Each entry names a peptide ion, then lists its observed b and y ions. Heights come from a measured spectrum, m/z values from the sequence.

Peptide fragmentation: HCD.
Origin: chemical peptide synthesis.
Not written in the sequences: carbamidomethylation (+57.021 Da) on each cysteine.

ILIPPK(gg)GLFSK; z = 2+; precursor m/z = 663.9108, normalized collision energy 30
147.113 50 y1
227.175 509 b2
340.259 40 b3
445.758 30 y7²⁺
494.285 999 y8²⁺
550.827 100 y9²⁺
551.319 40 y5
793.457 20 y6
890.509 130 y7
987.562 779 y8
1100.646 60 y9

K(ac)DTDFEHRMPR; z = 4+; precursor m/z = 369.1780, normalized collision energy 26
175.119 120 y1
232.796 140 y5³⁺
272.172 70 y2
280.160 160 y4²⁺
286.140 260 b2
324.833 200 y7³⁺
348.690 999 y5²⁺
387.187 420 b3
396.857 70 y9³⁺
403.212 80 y3
413.211 709 y6²⁺
435.200 50 y10³⁺
486.745 719 y7²⁺
502.214 210 b4
536.246 50 b8²⁺
544.259 749 y8²⁺
594.783 100 y9²⁺
649.283 20 b5
652.296 50 y10²⁺

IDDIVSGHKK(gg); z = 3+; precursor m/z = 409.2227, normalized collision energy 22
229.118 160 b2
261.156 30 y1
335.685 20 y5²⁺
344.145 120 b3
385.219 90 y6²⁺
389.251 30 y2
441.761 80 y7²⁺
499.275 370 y8²⁺
526.310 30 y3
556.298 70 b5
556.788 999 y9²⁺
583.331 60 y4
670.363 200 y5
769.432 100 y6

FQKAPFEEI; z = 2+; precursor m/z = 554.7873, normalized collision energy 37
132.102 999 y1
261.145 77 y2
276.134 717 b2
286.663 102 b5²⁺
404.229 154 b3
424.719 64 b7²⁺
475.266 756 b4
537.255 64 y4
572.319 128 b5
634.308 371 y5
705.345 77 y6
719.388 115 b6
833.440 154 y7
848.430 90 b7
977.473 38 b8

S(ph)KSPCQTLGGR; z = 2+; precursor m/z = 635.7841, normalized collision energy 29
175.119 30 y1
289.162 50 y3
296.101 90 b2
383.133 70 b3
396.195 10 y7²⁺
402.246 30 y4
444.721 200 y8²⁺
488.237 210 y9²⁺
503.294 50 y5
552.285 20 y10²⁺
631.352 60 y6
791.383 50 y7
888.436 999 y8
975.468 420 y9

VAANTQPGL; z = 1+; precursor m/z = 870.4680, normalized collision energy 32
171.113 280 b2
189.123 230 y2
242.150 180 b3
286.176 999 y3
356.193 370 b4
414.235 110 y4
457.241 470 b5
585.299 470 b6
682.352 30 b7

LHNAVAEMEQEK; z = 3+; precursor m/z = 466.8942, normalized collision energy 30
147.113 150 y1
218.619 20 b4²⁺
251.150 390 b2
268.153 50 b5²⁺
276.155 160 y2
332.652 70 y5²⁺
365.193 360 b3
368.193 40 b7²⁺
404.214 200 y3
436.230 999 b4
533.257 519 y4
535.299 539 b5
606.336 390 b6
664.297 869 y5
735.378 240 b7
793.340 440 y6
864.377 430 y7

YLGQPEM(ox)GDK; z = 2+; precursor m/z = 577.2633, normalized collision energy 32
147.113 20 y1
262.140 10 y2
277.155 470 b2
319.161 40 y3
334.176 90 b3
346.650 50 y6²⁺
462.235 40 b4
466.197 110 y4
495.732 20 y9²⁺
595.239 30 y5
692.292 999 y6
820.351 20 y7
877.372 699 y8
990.456 80 y9

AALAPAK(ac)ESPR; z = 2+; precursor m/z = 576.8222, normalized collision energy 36
143.081 80 b2
175.119 20 y1
256.166 340 b3
272.172 40 y2
327.203 30 b4
329.680 10 y5²⁺
359.204 70 y3
413.725 350 y7²⁺
449.243 40 y8²⁺
488.246 60 y4
658.352 100 y5
729.389 160 y6
826.442 999 y7
897.479 190 y8
1010.563 40 y9

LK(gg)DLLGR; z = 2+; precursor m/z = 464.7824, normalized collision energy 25
175.119 30 y1
232.140 180 y2
345.224 120 y3
356.229 150 b2
408.240 260 y6²⁺
458.309 160 y4
471.256 90 b3
573.336 999 y5
584.340 50 b4
697.424 70 b5
754.446 10 b6
815.473 200 y6

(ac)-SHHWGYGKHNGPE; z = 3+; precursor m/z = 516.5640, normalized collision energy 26
148.060 202 y1
245.113 999 y2
267.109 404 b2
302.135 180 y3
324.138 404 b5²⁺
369.680 180 y7²⁺
404.168 516 b3
451.212 224 y8²⁺
572.762 415 y10²⁺
623.779 258 b10²⁺
641.292 943 y11²⁺
647.268 326 b5
652.289 539 b11²⁺
709.821 213 y12²⁺
738.353 326 y7
958.438 359 y9

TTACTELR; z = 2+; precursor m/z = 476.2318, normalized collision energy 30
175.119 100 y1
203.103 240 b2
288.203 80 y2
339.666 110 y5²⁺
375.184 30 y6²⁺
417.246 90 y3
425.708 20 y7²⁺
518.293 320 y4
678.324 549 y5
749.361 999 y6
850.409 70 y7